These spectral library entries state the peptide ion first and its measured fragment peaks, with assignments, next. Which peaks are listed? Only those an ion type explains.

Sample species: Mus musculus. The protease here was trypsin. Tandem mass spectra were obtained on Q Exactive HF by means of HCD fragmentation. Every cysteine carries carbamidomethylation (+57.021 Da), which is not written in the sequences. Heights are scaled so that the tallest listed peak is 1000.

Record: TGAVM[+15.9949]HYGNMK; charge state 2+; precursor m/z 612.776
129.102 ... 1000 [y_1-H2O]
130.086 ... 328 [y_1-NH3]
131.081 ... 192 [a_2]
136.075 ... 356 [Y immonium]
143.117 ... 127 [internal-AV-CO]
147.112 ... 565 [y_1]
159.076 ... 801 [b_2]
171.112 ... 70 [internal-AV]
212.102 ... 64 [b_3-H2O]
230.112 ... 983 [b_3]
278.152 ... 232 [y_2]
301.185 ... 214 [a_4]
329.181 ... 195 [b_4]
335.133 ... 232 [internal-YGN]
375.171 ... 158 [y_6^2+]
392.194 ... 111 [y_3]
416.690 ... 109 [y_7-CH4SO^2+]
448.689 ... 119 [y_7^2+]
449.218 ... 336 [y_4]
466.223 ... 111 [y_8-CH4SO^2+]
498.223 ... 114 [y_8^2+]
501.743 ... 98 [y_9-CH4SO^2+]
530.253 ... 127 [y_10-CH4SO^2+]
533.742 ... 113 [y_9^2+]
549.276 ... 69 [b_6-CH4SO]
562.248 ... 107 [y_10^2+]
580.777 ... 335 [p-CH4SO^2+]
749.337 ... 533 [y_6]
815.350 ... 60 [b_8-H2O]
832.372 ... 470 [y_7-CH4SO]
883.403 ... 102 [b_9-CH4SO]
896.372 ... 307 [y_7]
931.442 ... 138 [y_8-CH4SO]
947.401 ... 138 [b_9]
1002.480 ... 60 [y_9-CH4SO]
Match confidence: 99%

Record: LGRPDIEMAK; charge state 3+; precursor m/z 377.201
129.102 ... 878 [y_1-H2O]
130.086 ... 597 [y_1-NH3]
143.117 ... 70 [a_2]
147.112 ... 876 [y_1]
175.089 ... 44 [internal-MA-CO]
185.091 ... 30 [internal-PD-CO]
200.138 ... 107 [y_2-H2O]
201.122 ... 99 [y_2-NH3]
203.084 ... 34 [internal-MA]
213.086 ... 72 [internal-PD]
214.129 ... 141 [internal-GR]
218.149 ... 521 [y_2]
233.094 ... 58 [internal-EM-CO]
243.133 ... 30 [internal-IE]
261.089 ... 30 [internal-EM]
270.148 ... 117 [b_5^2+]
327.213 ... 62 [b_3]
349.189 ... 265 [y_3]
402.201 ... 74 [y_7^2+]
426.207 ... 436 [internal-GRPD]
460.220 ... 97 [y_4-H2O]
478.231 ... 131 [y_4]
480.249 ... 49 [y_8^2+]
499.756 ... 91 [y_9-H2O^2+]
508.761 ... 1000 [y_9^2+]
511.297 ... 60 [a_5]
539.291 ... 755 [b_5]
591.315 ... 68 [y_5]
652.376 ... 140 [b_6]
781.423 ... 98 [b_7]
803.393 ... 120 [y_7]
Match confidence: 90%

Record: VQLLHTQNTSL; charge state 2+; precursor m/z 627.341
132.101 ... 387 [y_1]
161.091 ... 78 [internal-TS-CO]
171.076 ... 134 [internal-TS-H2O]
188.102 ... 113 [internal-NT-CO]
189.086 ... 156 [internal-TS]
198.086 ... 90 [internal-NT-H2O]
200.138 ... 71 [a_2]
201.122 ... 115 [y_2-H2O]
211.107 ... 324 [b_2-NH3]
216.097 ... 216 [internal-NT]
219.133 ... 657 [y_2]
228.133 ... 1000 [b_2]
239.112 ... 74 [internal-HT]
242.148 ... 105 [internal-QL]
341.217 ... 244 [b_3]
364.233 ... 95 [internal-LLH]
467.757 ... 63 [b_8^2+]
509.274 ... 64 [b_9-H2O^2+]
563.364 ... 73 [a_5]
591.361 ... 124 [b_5]
692.407 ... 123 [b_6]
800.387 ... 85 [y_7]
802.458 ... 72 [b_7-H2O]
820.465 ... 159 [b_7]
934.506 ... 246 [b_8]
1009.534 ... 83 [y_9-NH3]
1017.545 ... 97 [b_9-H2O]
1026.555 ... 164 [y_9]
1035.553 ... 86 [b_9]
Match confidence: 99%

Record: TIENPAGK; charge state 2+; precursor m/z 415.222
129.102 ... 283 [y_1-H2O]
130.086 ... 88 [y_1-NH3]
141.102 ... 22 [internal-PA-CO]
147.112 ... 117 [y_1]
169.096 ... 26 [internal-PA]
186.123 ... 29 [y_2-H2O]
187.143 ... 1000 [a_2]
197.128 ... 33 [b_2-H2O]
204.133 ... 104 [y_2]
212.102 ... 27 [internal-NP]
215.138 ... 124 [b_2]
226.081 ... 19 [internal-EN-H2O]
226.117 ... 41 [internal-PAG]
244.091 ... 58 [internal-EN]
275.170 ... 31 [y_3]
323.133 ... 32 [internal-ENP-H2O]
341.144 ... 22 [internal-ENP]
354.213 ... 30 [y_4-H2O]
372.223 ... 329 [y_4]
412.181 ... 19 [internal-ENPA]
469.238 ... 19 [y_5-NH3]
486.265 ... 75 [y_5]
597.296 ... 90 [y_6-H2O]
615.307 ... 374 [y_6]
728.390 ... 38 [y_7]
Match confidence: 99%

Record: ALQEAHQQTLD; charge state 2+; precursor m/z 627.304
134.044 ... 70 [y_1]
157.133 ... 1000 [a_2]
185.128 ... 373 [b_2]
247.127 ... 268 [y_2]
313.185 ... 112 [b_3]
466.201 ... 94 [internal-QEAH]
495.240 ... 74 [b_9-H2O^2+]
504.244 ... 64 [b_9^2+]
650.326 ... 83 [b_6]
741.351 ... 57 [y_6]
778.382 ... 139 [b_7]
812.385 ... 60 [y_7]
906.440 ... 213 [b_8]
941.432 ... 66 [y_8]
989.476 ... 265 [b_9-H2O]
1007.486 ... 217 [b_9]
1051.477 ... 62 [y_9-H2O]
1052.465 ... 94 [y_9-NH3]
Match confidence: 99%